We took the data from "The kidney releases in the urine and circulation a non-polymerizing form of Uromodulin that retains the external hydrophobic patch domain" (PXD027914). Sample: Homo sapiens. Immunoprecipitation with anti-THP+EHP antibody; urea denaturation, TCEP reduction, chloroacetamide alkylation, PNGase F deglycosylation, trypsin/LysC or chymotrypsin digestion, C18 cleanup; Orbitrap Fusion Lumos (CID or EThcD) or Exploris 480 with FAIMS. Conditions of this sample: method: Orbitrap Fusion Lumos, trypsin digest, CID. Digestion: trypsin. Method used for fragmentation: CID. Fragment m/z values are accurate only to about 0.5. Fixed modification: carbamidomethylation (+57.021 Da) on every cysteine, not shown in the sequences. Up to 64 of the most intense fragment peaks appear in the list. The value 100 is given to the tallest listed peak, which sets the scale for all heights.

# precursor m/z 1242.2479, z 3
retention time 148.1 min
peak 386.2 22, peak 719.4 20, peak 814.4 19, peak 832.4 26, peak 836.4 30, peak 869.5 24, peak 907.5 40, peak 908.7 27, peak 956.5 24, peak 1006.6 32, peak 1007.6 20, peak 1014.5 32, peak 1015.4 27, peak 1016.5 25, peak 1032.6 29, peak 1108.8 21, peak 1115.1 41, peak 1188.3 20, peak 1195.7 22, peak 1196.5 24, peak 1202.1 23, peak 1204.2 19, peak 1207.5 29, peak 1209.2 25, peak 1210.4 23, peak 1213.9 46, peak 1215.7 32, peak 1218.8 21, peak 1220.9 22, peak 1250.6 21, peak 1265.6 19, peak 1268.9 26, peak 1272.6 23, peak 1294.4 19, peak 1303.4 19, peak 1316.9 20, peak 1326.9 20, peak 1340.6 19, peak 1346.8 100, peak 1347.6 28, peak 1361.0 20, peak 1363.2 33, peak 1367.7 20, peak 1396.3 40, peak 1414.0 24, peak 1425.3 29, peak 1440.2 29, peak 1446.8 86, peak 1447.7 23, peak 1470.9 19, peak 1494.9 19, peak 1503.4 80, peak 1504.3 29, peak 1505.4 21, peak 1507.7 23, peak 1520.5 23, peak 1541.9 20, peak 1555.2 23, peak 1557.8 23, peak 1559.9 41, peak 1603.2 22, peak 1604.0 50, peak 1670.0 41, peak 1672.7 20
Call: YFAHSILTVSEEEWN(deam)TGQTYTCVVAHEALPNR as its M+1 isotope
P(correct): 60%
Alternative assignments: YFAHSILTVSEEEWNTGQ(deam)TYTCVVAHEALPNR as its M+1 isotope, probability 15%; YFAHSILTVSEEEWNTGETYTCVVAHEALPNR as its M+1 isotope, probability 5%
Neutral mass: 3723.722 Da (M+1 peak)
Matched peaks, assuming the first: 386.2 (y_3); 836.4 (y_7); 907.5 (y_8); 1006.6 (y_9); 1265.6 (y_11); 1303.4 (y_22++); 1346.8 (y_23++); 1396.3 (y_24++); 1446.8 (y_25++); 1503.4 (y_26++); 1559.9 (y_27++); 1603.2 (y_28++); 1115.1 (y_29+++); 719.4 (b_6); 832.4 (b_7); 1032.6 (b_9); 1670.0 (b_29++); 814.4 (b_7-H2O); 1014.5 (b_9-H2O); 1007.6 (y_9 isotope)